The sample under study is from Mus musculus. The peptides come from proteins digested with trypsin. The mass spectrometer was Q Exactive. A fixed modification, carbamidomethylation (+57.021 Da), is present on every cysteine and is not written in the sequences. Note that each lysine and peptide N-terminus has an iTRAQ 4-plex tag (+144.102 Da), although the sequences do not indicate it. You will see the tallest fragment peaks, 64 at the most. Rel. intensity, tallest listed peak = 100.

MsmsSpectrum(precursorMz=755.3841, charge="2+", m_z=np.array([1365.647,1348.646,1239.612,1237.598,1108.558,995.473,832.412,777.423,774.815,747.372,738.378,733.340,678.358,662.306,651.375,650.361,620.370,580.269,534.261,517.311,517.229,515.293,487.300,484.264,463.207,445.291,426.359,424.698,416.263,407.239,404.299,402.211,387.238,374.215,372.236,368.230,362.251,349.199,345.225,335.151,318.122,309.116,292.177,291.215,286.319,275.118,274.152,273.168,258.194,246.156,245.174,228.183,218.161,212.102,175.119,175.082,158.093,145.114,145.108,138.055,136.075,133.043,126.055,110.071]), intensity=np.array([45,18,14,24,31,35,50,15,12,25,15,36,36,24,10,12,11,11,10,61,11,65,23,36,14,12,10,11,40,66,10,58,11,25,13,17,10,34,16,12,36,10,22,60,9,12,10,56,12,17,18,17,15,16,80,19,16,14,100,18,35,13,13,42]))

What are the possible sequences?
QELYVAAQGACR
Est. probability: 99%

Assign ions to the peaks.
C(cam) immonium = 133.043 | Y immonium = 136.075 | cleaved tag = 145.108 | y1-NH3 = 158.093 | y1 = 175.119 | a1 = 245.174 | b1 = 273.168 | y2-NH3 = 318.122 | y2 = 335.151 | a2 = 374.215 | b2 = 402.211 | y4 = 463.207 | a3 = 487.300 | b3 = 515.293 | a4 = 650.361 | y6 = 662.306 | b4 = 678.358 | y7 = 733.340 | b5 = 777.423 | y8 = 832.412 | y9 = 995.473 | y10 = 1108.558 | y11 = 1237.598

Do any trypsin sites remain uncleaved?
There are none.

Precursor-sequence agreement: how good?
A theoretical m/z of 755.3837 puts the error at +0.6 ppm.